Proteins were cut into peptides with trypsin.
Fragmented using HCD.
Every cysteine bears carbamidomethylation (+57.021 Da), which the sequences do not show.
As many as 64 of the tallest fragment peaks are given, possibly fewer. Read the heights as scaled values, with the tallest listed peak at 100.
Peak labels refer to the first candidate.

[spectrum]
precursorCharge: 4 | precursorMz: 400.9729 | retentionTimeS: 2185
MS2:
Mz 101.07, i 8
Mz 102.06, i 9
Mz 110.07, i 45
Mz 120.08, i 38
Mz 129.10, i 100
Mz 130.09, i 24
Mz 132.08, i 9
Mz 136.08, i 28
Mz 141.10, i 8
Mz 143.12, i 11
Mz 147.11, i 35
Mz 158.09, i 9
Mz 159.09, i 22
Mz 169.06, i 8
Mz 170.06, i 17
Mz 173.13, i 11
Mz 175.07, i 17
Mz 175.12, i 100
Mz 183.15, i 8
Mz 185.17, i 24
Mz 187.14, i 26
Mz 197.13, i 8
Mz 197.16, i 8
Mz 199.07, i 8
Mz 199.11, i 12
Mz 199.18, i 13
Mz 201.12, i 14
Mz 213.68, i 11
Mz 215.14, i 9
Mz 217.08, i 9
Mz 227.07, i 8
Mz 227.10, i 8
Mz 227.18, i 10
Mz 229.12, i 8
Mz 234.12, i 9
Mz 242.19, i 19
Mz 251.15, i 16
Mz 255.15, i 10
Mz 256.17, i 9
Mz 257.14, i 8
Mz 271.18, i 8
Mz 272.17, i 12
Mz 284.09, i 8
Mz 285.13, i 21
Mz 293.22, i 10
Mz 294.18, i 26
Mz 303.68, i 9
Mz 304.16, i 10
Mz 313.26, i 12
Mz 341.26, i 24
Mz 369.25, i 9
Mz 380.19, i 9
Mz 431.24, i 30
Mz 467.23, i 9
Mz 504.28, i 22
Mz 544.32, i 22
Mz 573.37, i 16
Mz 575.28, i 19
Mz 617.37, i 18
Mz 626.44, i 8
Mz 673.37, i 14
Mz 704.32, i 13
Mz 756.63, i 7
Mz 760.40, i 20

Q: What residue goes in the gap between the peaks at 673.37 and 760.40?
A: Difference 87.03, in line with serine (S) (residue mass 87.03).

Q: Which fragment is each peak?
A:
* 147.11 = y1
* 294.18 = y2
* 431.24 = y3
* 544.32 = y4
* 673.37 = y5
* 760.40 = y6
* 242.19 = b2
* 341.26 = b3
* 129.10 = y1-H2O
* 130.09 = y1-NH3
* 313.26 = a3
* 380.19 = int EIH
* 467.23 = int SEIH
* 101.07 = imm(Q)
* 102.06 = imm(E)
* 110.07 = imm(H)
* 120.08 = imm(F)

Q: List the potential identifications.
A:
* LKVIGQDSSEIHFK (prob. 99%)

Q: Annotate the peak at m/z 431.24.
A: m/z 431.24 is due to y3, that is, the last 3 residues (HFK), charge 1+.

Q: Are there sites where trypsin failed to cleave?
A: Yes: after K2 (1 in all).

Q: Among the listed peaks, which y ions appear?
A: y1, y2, y3, y4, y5 and y6.

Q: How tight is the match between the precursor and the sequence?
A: Against the calculated m/z of 400.9728, the error is +0.3 ppm.